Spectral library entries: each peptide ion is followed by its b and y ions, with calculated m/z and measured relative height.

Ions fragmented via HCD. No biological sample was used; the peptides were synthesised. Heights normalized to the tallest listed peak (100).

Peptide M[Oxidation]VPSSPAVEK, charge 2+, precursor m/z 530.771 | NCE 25
147.113[2] <y1>
247.111[35] <b2>
276.155[1] <y2>
344.164[1] <b3>
375.224[1] <y3>
407.719[24] <y8^2>
431.196[1] <b4>
457.253[1] <y9^2>
543.314[3] <y5>
630.346[2] <y6>
686.318[1] <b7>
717.378[2] <y7>
785.386[1] <b8>
814.430[100] <y8>
913.499[2] <y9>

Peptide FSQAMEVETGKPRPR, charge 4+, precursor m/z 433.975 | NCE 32
175.119[23] <y1>
235.108[10] <b2>
263.166[15] <y4^2>
272.172[11] <y2>
347.205[6] <y9^3>
355.725[18] <y6^2>
363.166[13] <b3>
406.248[74] <y7^2>
434.203[9] <b4>
470.770[100] <y8^2>
520.304[82] <y9^2>
525.326[19] <y4>
584.825[48] <y10^2>
650.346[26] <y11^2>
685.864[39] <y12^2>

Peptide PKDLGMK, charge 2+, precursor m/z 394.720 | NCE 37
147.113[100] <y1>
226.155[39] <b2>
278.153[20] <y2>
335.175[41] <y3>
341.182[17] <b3>
448.259[45] <y4>
511.287[2] <b5>
563.286[41] <y5>
691.381[33] <y6>

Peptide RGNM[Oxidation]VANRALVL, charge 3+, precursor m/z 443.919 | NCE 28
132.102[30] <y1>
231.170[8] <y2>
238.108[11] <b4^2>
287.642[2] <b5^2>
323.160[1] <b6^2>
328.173[11] <b3>
458.233[8] <b8^2>
475.208[18] <b4>
493.751[26] <b9^2>
550.293[100] <b10^2>
558.813[1] <y10^2>
571.393[1] <y5>
574.277[5] <b5>
599.827[68] <b11^2>
645.314[1] <b6>
685.436[11] <y6>
756.473[14] <y7>
759.357[1] <b7>
855.541[1] <y8>
1099.579[1] <b10>

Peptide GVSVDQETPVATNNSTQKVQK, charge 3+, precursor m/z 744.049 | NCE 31
147.113[10] <y1>
157.097[29] <b2>
244.129[33] <b3>
275.171[11] <y2>
374.240[9] <y3>
458.225[3] <b5>
502.335[7] <y4>
609.826[16] <y11^2>
659.360[5] <y12^2>
707.886[100] <y13^2>
731.441[4] <y6>
758.410[51] <y14^2>
818.473[8] <y7>
822.931[27] <y15^2>
886.961[14] <y16^2>
932.516[8] <y8>
944.474[55] <y17^2>
994.008[10] <y18^2>
1037.524[15] <y19^2>
1046.559[11] <y9>
1147.607[17] <y10>
1218.644[22] <y11>
1317.712[4] <y12>
1414.765[36] <y13>
1515.812[4] <y14>

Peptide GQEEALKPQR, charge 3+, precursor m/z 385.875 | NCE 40
175.119[30] <y1>
186.087[11] <b2>
200.619[7] <y3^2>
264.666[6] <y4^2>
303.178[7] <y2>
321.208[1] <y5^2>
356.727[3] <y6^2>
400.230[100] <y3>
421.248[2] <y7^2>
528.325[25] <y4>
641.409[15] <y5>
712.446[10] <y6>
841.489[2] <y7>

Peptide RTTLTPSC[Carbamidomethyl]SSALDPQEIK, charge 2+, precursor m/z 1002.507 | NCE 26
147.113[3] <y1>
260.197[7] <y2>
389.239[4] <y3>
573.336[8] <b5>
614.351[100] <y5>
729.378[5] <y6>
872.912[6] <b16^2>
929.454[7] <b17^2>
1091.515[3] <b10>
1162.552[4] <b11>
1275.636[11] <b12>
1390.663[100] <b13>
1431.678[5] <y13>
1615.774[3] <b15>
1744.817[4] <b16>

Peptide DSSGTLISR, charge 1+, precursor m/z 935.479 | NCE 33
175.119[21] <y1>
262.151[6] <y2>
375.235[3] <y3>
448.167[10] <b5>
488.319[4] <y4>
561.251[15] <b6>
646.388[4] <y6>
674.336[5] <b7>
733.420[3] <y7>
820.452[100] <y8>

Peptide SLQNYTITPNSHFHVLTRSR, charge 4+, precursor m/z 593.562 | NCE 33
175.119[9] <y1>
201.123[24] <b2>
329.182[8] <b3>
434.759[3] <y7^2>
443.225[4] <b4>
484.260[45] <y12^3>
508.293[10] <y8^2>
517.943[33] <y13^3>
576.823[8] <y9^2>
589.320[7] <y15^3>
606.288[4] <b5>
620.339[10] <y10^2>
677.360[12] <y11^2>
725.887[100] <y12^2>
776.411[64] <y13^2>
832.953[31] <y14^2>
883.476[26] <y15^2>
965.008[5] <y16^2>

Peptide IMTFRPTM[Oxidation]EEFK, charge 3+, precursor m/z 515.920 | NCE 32
147.113[19] <y1>
245.132[9] <b2>
294.181[33] <y2>
346.180[1] <b3>
423.224[4] <y3>
424.228[1] <b7^2>
497.746[1] <b8^2>
527.255[3] <y8^2>
552.266[1] <y4>
600.790[10] <y9^2>
651.313[100] <y10^2>
699.302[2] <y5>
700.323[1] <b11^2>
716.834[60] <y11^2>
897.402[6] <y7>
1053.503[1] <y8>

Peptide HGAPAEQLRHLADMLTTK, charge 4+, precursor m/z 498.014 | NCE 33
147.113[43] <y1>
195.088[19] <b2>
248.160[24] <y2>
266.125[44] <b3>
349.208[27] <y3>
366.525[18] <b10^3>
404.220[3] <b11^3>
427.899[5] <b12^3>
434.215[31] <b5>
462.292[12] <y4>
466.241[70] <b13^3>
480.754[37] <b9^2>
509.921[5] <b14^3>
519.280[4] <y13^3>
549.284[100] <b10^2>
563.257[11] <b6>
575.310[21] <y15^3>
593.324[31] <y10^2>
593.333[31] <y5>
641.344[6] <b12^2>
649.866[6] <y11^2>
698.858[43] <b13^2>
708.360[38] <y6>
713.895[19] <y12^2>
764.378[24] <b14^2>
778.417[13] <y13^2>
779.397[26] <y7>
813.935[11] <y14^2>
862.462[5] <y15^2>
960.501[4] <b9>

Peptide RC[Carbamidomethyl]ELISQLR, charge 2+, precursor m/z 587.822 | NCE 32
175.119[100] <y1>
280.136[2] <b4^2>
288.203[7] <y2>
317.139[4] <b2>
336.679[8] <b5^2>
380.195[5] <b6^2>
444.224[3] <b7^2>
446.182[23] <b3>
500.766[3] <b8^2>
503.294[13] <y4>
509.771[4] <y8^2>
559.266[27] <b4>
616.378[13] <y5>
672.350[40] <b5>
729.462[27] <y6>
759.382[19] <b6>
858.504[21] <y7>
887.440[39] <b7>
1000.524[25] <b8>
1018.535[42] <y8>

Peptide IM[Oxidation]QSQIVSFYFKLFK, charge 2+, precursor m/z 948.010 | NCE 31
147.113[25] <y1>
261.127[75] <b2>
294.181[36] <y2>
389.185[55] <b3>
407.265[25] <y3>
535.360[23] <y4>
604.276[23] <b5>
717.360[23] <b6>
817.951[30] <y13^2>
845.492[28] <y6>
891.468[33] <y14^2>
992.560[20] <y7>
1079.592[73] <y8>
1178.661[100] <y9>
1291.745[51] <y10>
1506.836[44] <y12>
1634.894[39] <y13>